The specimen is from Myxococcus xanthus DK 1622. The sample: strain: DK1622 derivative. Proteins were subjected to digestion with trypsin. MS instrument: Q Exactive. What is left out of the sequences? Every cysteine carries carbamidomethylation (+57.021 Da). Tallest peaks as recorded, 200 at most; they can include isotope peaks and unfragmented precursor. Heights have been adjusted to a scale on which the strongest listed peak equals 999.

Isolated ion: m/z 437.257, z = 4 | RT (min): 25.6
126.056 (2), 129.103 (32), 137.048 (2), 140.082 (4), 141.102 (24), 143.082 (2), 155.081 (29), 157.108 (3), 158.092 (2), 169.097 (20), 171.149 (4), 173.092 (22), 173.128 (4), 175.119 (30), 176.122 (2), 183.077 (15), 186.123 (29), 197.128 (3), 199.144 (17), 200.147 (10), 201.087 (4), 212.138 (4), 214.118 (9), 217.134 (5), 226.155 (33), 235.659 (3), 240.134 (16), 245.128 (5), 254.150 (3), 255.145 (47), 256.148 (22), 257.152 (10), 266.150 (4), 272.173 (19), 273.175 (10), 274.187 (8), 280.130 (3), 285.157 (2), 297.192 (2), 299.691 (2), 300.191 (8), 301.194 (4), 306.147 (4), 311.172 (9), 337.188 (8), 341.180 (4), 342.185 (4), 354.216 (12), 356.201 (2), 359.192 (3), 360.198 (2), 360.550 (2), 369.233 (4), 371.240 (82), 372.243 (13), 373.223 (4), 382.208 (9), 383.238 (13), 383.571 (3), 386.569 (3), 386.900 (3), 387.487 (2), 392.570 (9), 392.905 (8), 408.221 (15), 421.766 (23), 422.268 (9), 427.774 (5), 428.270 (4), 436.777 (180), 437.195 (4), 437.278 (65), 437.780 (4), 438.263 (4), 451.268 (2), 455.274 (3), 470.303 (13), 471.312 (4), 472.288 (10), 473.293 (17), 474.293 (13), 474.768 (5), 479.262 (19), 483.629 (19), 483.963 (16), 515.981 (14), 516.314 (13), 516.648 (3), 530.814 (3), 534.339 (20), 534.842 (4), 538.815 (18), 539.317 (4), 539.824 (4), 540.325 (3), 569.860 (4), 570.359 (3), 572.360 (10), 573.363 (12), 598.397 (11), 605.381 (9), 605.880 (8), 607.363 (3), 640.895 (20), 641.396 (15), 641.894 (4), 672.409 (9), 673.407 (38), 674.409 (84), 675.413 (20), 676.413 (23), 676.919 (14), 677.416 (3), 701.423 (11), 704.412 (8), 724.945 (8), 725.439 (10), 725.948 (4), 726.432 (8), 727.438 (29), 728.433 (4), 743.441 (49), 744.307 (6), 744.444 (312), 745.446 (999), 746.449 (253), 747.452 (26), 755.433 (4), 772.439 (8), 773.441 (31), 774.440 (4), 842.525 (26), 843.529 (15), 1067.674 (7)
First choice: EAPPAAAAPKPFKVPVR
Match confidence: confident, 99%
PTMs: none | Bond coverage: 13 of 16 | Neutral mass: 1744.999 Da | Stretches of unproven order: E1-A2, P9-K10, P11-F12
Assigned peaks:
| m/z | ion |
|---|---|
| 175.119 | y1 +R |
| 274.187 | y2 +V |
| 371.240 | y3 +P |
| 186.123 | y3(2+) |
| 470.303 | y4 +V |
| 235.659 | y4(2+) |
| 598.397 | y5 +K |
| 842.525 | y7 +PF |
| 421.766 | y7(2+) |
| 1067.674 | y9 +PK |
| 534.339 | y9(2+) |
| 569.860 | y10(2+) +A |
| 605.381 | y11(2+) +A |
| 640.895 | y12(2+) +A |
| 676.413 | y13(2+) +A |
| 724.945 | y14(2+) +P |
| 483.629 | y14(3+) |
| 515.981 | y15(3+) +P |
| 201.087 | b2 +EA |
| 157.108 | y1-H2O |
| 158.092 | y1-NH3 |
| 354.216 | y3-NH3 |
| 183.077 | b2-H2O |
| 280.130 | b3-H2O |
| 173.092 | a2 |
| 176.122 | y1 iso1 |
| 372.243 | y3 iso1 |
| 422.268 | y7(2+) iso1 |
| 483.963 | y14(3+) iso1 |
| 516.314 | y15(3+) iso1 |
| 516.648 | y15(3+) iso2 |
| 534.842 | y9(2+) iso1 |
| 570.359 | y10(2+) iso1 |
| 605.880 | y11(2+) iso1 |
| 641.396 | y12(2+) iso1 |
| 641.894 | y12(2+) iso2 |
| 676.919 | y13(2+) iso1 |
| 677.416 | y13(2+) iso2 |
| 843.529 | y7 iso1 |